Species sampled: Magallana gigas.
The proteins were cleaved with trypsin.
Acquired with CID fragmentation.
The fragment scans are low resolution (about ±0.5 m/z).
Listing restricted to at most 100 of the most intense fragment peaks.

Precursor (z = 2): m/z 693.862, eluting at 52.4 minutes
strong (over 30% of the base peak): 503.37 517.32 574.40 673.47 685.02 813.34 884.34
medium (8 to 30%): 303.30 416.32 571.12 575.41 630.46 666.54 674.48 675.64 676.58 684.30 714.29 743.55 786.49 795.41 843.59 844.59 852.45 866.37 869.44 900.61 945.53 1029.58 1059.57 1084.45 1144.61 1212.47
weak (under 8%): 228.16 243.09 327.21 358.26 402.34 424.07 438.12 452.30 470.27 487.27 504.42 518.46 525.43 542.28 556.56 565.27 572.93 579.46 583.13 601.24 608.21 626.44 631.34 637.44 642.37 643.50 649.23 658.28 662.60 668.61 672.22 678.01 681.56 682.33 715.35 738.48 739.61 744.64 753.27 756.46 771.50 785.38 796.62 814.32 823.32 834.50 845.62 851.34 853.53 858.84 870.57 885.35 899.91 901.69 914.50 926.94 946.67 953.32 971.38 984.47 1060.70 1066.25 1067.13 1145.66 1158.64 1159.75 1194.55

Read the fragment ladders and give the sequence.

Precursor neutral mass is 1385.709 Da (m/z 693.862, charge state 2+).

y ions: C-terminus first, starting mass water plus a proton (19.018):
y2 303.30: +284.28 = a gap that fits F + H, or H + M(+15.99), or K/Q + R (order open)
y3 416.32: +113.02 = L/I
y4 503.37: +87.05 = S
y5 574.40: +71.03 = A
y6 673.47: +99.07 = V
y7 786.49: +113.02 = L/I
y8 843.59: +57.10 = G
y9 900.61: +57.02 = G
y10 1029.58: +128.97 = E
y11 1144.61: +115.03 = D
Step from the last y ion to MH+: 242.11 = a gap that fits E + L/I, or K/Q + N (order open)

Series: b; read from: N-terminus; start: a proton (1.007):
b? 358.26: +357.25 = residues left unassigned
b? 487.27: +129.01 = E
b? 601.24: +113.97 = maybe N, or G + G
b? 714.29: +113.05 = L/I
b? 813.34: +99.05 = V
b? 884.34: +71.00 = A

Result: <242.11>DEGGLVASL<284.28>, incomplete where a mass is shown. I and L are not distinguished.

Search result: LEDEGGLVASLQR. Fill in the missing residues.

The gap of 242.11 is LE, calculated 242.127.
The gap of 284.28 is QR, calculated 284.160.
The whole peptide comes to 1385.715 Da, against 1385.709 measured.

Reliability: 0.90
Peak identities:
- y2, 303.30
- b3, 358.26
- y3, 416.32
- b4, 487.27
- y4, 503.37
- y4 M+1, 504.42
- y5, 574.40
- y5 M+1, 575.41
- b6, 601.24
- y6, 673.47
- y6 M+1, 674.48
- prec-H2O^2, 685.02
- b7, 714.29
- b7 M+1, 715.35
- y7, 786.49
- b8-H2O, 795.41
- b8, 813.34
- b8 M+1, 814.32
- y8, 843.59
- b9, 884.34
- b9 M+1, 885.35
- y9, 900.61
- y9 M+1, 901.69
- y10, 1029.58
- y11, 1144.61
- y11 M+1, 1145.66